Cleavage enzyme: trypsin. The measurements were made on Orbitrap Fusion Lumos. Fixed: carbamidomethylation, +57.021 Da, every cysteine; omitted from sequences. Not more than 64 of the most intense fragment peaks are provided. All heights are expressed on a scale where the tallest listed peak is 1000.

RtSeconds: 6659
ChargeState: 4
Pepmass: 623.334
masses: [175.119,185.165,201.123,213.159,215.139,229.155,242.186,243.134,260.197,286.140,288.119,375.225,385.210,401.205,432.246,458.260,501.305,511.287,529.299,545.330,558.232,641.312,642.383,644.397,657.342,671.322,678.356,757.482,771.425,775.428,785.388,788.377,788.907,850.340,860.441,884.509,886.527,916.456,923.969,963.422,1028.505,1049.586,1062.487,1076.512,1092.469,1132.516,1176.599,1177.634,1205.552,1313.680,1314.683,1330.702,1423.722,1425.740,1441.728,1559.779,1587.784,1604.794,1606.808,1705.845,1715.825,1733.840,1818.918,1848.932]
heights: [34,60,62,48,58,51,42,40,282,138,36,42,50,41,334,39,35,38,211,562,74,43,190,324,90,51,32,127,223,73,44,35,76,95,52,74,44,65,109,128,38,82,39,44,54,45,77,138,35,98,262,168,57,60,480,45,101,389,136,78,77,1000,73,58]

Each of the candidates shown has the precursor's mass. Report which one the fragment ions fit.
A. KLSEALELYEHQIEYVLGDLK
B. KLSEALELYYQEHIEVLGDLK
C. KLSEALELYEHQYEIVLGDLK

Candidate C. In terms of matched b and y ions, the counts are 23 for A, 18 for B and 25 for C.

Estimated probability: 99%
Marked peaks: IV-CO internal at 185.165, LS internal at 201.123, IV internal at 213.159, LE-CO internal at 215.139, b2 at 242.186, LE internal at 243.134, y2 at 260.197, LGD internal at 286.140, SEA internal at 288.119, y3 at 375.225, VLGD internal at 385.210, LSEA internal at 401.205, y4 at 432.246, b4 at 458.260, a5 at 501.305, b5-H2O at 511.287, b5 at 529.299, y5 at 545.330, YEHQ internal at 558.232, b6 at 642.383, y6 at 644.397, b11²⁺ at 657.342, y17³⁺ at 678.356, y7 at 757.482, b7 at 771.425, y14²⁺ at 860.441, b8 at 884.509, y8 at 886.527, y15-NH3²⁺ at 916.456, b15²⁺ at 923.969, y9 at 1049.586, y10 at 1177.634, b11 at 1313.680, b12-H2O at 1423.722, y12-H2O at 1425.740, b12 at 1441.728, b13-NH3 at 1587.784, b13 at 1604.794, y13 at 1606.808, a14 at 1705.845, b14-H2O at 1715.825, b14 at 1733.840, y15 at 1848.932